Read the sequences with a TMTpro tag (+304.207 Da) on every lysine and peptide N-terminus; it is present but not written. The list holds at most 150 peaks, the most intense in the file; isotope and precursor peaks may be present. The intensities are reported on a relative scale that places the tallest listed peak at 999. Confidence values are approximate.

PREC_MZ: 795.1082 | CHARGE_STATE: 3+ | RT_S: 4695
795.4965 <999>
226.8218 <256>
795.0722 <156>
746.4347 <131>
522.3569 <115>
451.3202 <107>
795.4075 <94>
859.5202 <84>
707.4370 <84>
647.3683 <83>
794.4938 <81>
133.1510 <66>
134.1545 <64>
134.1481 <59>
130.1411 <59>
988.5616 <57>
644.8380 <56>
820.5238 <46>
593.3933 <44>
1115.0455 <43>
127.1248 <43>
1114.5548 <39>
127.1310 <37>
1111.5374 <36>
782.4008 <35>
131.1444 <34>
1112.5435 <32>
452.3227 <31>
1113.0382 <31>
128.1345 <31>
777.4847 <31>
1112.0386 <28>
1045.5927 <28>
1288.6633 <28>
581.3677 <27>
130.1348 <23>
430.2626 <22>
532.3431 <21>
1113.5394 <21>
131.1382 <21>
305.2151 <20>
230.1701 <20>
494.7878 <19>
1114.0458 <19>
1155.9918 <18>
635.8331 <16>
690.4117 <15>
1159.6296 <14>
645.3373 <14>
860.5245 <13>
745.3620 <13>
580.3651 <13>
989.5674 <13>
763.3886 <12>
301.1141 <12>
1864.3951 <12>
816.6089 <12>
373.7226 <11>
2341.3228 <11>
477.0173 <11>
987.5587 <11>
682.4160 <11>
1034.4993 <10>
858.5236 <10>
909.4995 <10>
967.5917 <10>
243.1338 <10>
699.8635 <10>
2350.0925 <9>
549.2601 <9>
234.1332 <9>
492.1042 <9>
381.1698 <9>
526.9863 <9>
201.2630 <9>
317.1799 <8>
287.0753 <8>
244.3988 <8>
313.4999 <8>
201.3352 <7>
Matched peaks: 451.3202 is y1 | 522.3569 is y2 | 593.3933 is y3 | 707.4370 is y4 | 820.5238 is y5 | 967.5917 is y6 | 532.3431 is b2 | 647.3683 is b3 | 746.4347 is b4 | 859.5202 is b5 | 988.5616 is b6 | 1045.5927 is b7 | 1159.6296 is b8 | 1288.6633 is b9 | 690.4117 is y4-NH3 | 243.1338 is int(LE) | 301.1141 is int(EGN) | 305.2151 is cleaved tag | 127.1248 is tag reporter | 127.1310 is tag reporter | 128.1345 is tag reporter | 130.1348 is tag reporter | 130.1411 is tag reporter | 131.1382 is tag reporter | 131.1444 is tag reporter | 133.1510 is tag reporter | 134.1481 is tag reporter | 134.1545 is tag reporter | 452.3227 is y1 13C | 860.5245 is b5 13C | 989.5674 is b6 13C
Match: NIDVLEGNEQFINAAK
Conf.: 99%
Competing matches: none in contention
PTMs: only the fixed ones
Calculated mass: 2382.3040 Da
Precursor error: -0.5 ppm
Explained intensity: 37%
Backbone bonds with an ion: 14 of 15
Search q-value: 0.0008
Observed mass: 2382.303 Da
Residues whose order the peaks leave open: N1-I2

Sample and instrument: Digestion enzyme: trypsin. These spectra were measured on Orbitrap Fusion Lumos.